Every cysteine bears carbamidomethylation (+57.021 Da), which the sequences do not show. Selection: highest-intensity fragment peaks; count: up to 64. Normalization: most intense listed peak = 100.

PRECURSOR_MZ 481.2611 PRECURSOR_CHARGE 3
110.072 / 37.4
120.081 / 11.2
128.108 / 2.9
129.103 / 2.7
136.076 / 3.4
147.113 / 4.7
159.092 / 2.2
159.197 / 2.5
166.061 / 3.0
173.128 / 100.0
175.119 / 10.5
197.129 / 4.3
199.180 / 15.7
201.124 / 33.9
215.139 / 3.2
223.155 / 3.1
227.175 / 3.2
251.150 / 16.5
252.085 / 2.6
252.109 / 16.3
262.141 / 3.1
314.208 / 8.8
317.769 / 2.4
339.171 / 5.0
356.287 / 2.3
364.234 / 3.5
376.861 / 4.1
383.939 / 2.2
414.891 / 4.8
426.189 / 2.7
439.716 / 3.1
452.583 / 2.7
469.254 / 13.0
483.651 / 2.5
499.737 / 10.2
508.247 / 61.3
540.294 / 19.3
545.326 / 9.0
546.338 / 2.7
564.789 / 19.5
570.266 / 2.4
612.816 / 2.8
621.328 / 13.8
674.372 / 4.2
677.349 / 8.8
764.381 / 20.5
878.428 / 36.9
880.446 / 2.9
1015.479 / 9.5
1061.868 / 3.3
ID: SLLLHNSHAFFR, firm
Formula: C67H100N20O16 | Calculated mass: 1440.7626 Da | Bond coverage: 9 of 11 | Source protein: Fanconi anemia group D2 protein (FANCD2, Q9BXW9) | Location: 915-926
Peak annotations:
175.12	y1
469.25	y3
540.29	y4
677.35	y5
764.38	y6
878.43	y7
439.72	y7++
1015.48	y8
508.25	y8++
564.79	y9++
376.86	y9+++
621.33	y10++
201.12	b2
314.21	b3
262.14	y4-NH3++
499.74	y8-NH3++
612.82	y10-NH3++
546.34	b5-H2O
173.13	a2
199.18	internal-LL-CO
223.16	internal-LH-CO
227.18	internal-LL
251.15	internal-LH
252.11	internal-HN
364.23	internal-LLH
110.07	imm H
120.08	imm F

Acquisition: Origin (species): Homo sapiens. Conditions of this sample: run type: fraction series; strain: Hep3B; material: cells; health: hepatocellular carcinoma; method: Q Exactive, data-dependent LC-MS/MS; fraction: fraction 19. The spectra were recorded with HCD fragmentation.